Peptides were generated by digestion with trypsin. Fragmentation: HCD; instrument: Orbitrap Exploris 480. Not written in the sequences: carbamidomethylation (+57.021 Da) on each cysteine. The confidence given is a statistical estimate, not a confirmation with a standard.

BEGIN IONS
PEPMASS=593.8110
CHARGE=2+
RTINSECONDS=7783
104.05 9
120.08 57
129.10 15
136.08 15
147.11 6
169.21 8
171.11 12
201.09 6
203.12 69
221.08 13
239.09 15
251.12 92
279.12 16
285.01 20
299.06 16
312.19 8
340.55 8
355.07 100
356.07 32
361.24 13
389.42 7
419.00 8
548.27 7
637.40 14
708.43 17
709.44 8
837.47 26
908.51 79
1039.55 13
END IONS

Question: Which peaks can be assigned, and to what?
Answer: y1 = 147.11, y3 = 361.24, y5 = 637.40, y6 = 708.43, y7 = 837.47, y8 = 908.51, y9 = 1039.55, b2 = 279.12, y1-H2O = 129.10, a2 = 251.12, internal-AE = 201.09, immonium M = 104.05, immonium F = 120.08, immonium Y = 136.08

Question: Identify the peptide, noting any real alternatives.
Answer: FMAEAYILTK (prob. 0.99)